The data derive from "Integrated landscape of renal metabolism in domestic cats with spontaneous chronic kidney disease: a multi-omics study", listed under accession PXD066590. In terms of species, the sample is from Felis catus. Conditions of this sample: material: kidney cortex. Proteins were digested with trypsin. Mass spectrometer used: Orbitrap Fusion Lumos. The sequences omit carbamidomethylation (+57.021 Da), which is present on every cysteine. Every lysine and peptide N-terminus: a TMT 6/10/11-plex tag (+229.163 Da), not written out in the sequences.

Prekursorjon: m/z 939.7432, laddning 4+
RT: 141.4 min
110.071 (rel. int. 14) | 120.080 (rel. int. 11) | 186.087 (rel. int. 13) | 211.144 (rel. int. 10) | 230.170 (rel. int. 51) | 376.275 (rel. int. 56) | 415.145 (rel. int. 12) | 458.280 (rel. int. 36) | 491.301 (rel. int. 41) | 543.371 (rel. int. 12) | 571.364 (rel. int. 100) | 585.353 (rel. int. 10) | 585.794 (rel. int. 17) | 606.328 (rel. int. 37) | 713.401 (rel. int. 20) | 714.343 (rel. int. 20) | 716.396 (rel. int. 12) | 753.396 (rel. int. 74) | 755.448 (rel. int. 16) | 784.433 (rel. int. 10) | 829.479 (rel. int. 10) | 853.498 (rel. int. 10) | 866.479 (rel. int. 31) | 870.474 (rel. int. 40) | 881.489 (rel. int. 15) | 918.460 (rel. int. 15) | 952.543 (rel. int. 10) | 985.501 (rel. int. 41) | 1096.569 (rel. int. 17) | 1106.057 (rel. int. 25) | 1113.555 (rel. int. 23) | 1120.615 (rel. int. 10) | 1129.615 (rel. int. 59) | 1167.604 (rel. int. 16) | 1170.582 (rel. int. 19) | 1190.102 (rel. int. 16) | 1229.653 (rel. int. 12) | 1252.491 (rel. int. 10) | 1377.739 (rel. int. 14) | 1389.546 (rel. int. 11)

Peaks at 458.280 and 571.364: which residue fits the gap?
The gap is 113.084, which matches leucine or isoleucine (L/I), residue mass 113.084.

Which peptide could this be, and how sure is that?
VELPSDDQGQEAPEEKPAPLATEIFDDK
Confidence: firm

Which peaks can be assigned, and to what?
  120.080 F immonium
  186.087 internal-QG
  211.144 internal-LP
  230.170 tag ion
  376.275 y1
  415.145 internal-PSDD
  458.280 b2
  491.301 y2
  543.371 a3
  571.364 b3
  606.328 y3
  713.401 internal-PEEK
  753.396 y4
  755.448 b5
  866.479 y5
  870.474 b6
  881.489 internal-PEEKPA
  985.501 b7
  1096.569 y7
  1106.057 b16++
  1113.555 b8
  1120.615 y16-H2O++
  1129.615 y16++
  1167.604 y8
  1170.582 b9
  1190.102 b18++
  1229.653 y18++
  1377.739 y10

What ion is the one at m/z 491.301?
The peak at m/z 491.301 is assigned to y2, which represents the last 2 residues (DK), charge 1+.

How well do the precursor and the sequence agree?
Compared with the calculated m/z (939.7422), the error amounts to +1.0 ppm.

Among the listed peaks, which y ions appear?
y1, y2, y3, y4, y5, y7, y8, y10, y16 and y18.